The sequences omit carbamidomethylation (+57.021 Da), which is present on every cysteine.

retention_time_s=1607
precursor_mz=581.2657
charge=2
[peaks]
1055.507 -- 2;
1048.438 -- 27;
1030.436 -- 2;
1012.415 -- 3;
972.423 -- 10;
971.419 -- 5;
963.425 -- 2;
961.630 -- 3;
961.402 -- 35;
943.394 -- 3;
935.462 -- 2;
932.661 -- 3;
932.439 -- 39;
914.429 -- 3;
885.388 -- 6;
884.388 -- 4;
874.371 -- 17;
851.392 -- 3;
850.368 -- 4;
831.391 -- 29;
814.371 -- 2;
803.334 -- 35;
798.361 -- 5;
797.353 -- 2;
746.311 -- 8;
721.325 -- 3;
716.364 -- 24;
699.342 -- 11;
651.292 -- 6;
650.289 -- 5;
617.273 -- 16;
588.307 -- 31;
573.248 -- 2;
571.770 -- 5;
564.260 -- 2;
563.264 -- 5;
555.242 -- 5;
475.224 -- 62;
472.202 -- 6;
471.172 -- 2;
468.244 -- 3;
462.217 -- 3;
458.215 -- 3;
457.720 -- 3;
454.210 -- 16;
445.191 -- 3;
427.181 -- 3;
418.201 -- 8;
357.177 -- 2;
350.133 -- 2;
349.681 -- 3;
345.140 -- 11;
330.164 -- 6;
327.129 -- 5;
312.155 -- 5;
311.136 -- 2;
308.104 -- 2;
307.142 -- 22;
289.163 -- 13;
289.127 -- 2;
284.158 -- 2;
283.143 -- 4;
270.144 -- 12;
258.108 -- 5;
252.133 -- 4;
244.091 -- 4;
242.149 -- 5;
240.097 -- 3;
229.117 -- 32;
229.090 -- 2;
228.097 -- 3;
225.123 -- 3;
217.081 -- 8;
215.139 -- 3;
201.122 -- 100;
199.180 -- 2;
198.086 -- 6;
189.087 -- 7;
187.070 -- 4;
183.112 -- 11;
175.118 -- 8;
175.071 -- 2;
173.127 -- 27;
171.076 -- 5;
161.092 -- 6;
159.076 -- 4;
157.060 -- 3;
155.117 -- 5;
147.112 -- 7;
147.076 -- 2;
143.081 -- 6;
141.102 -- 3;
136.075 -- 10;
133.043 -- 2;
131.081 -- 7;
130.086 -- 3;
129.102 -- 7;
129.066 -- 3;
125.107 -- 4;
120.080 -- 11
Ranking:
1. LSSAGEYFCK, probability 99%
PTMs: only the fixed ones
Molecular formula: C51H76N12O17S
Precursor error: -0.3 ppm
Backbone bonds with an ion: 9 of 9
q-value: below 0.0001
Source protein: PIP-1 (spn-4, G5EF02)
Taxon: Caenorhabditis elegans
Precursor neutral mass: 1160.517 Da
Order taken from the database: none
Interpreted peaks: imm. F 120.08, int. AG 129.07, y1-H2O 129.10, y1-NH3 130.09, int. SA-CO 131.08, imm. C(cam) 133.04, imm. Y 136.08, int. SS-CO 147.08, y1 147.11, int. SS-H2O 157.06, int. SA 159.08, a2 173.13, int. SS 175.07, b2-H2O 183.11, int. GE 187.07, b2 201.12, int. AGE-H2O 240.10, int. AGE 258.11, b3-H2O 270.14, int. YF-CO 283.14, y2 307.14, int. FC 308.10, int. YF 311.14, int. SAGE 345.14, int. GEY 350.13, y3 454.21, y8-H2O++ 472.20, y4 617.27, y5 746.31, y6 803.33, y7 874.37, y8-H2O 943.39, y8 961.40, y9 1048.44

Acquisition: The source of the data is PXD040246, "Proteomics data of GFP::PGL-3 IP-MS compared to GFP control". Taxonomy: Caenorhabditis elegans. Conditions of this sample: material: embryos; treatment: heat stress (26 °C); extract: GFP-Trap immunoprecipitation. The peptides come from proteins digested with trypsin. Run on Orbitrap Exploris 480, fragmented with HCD.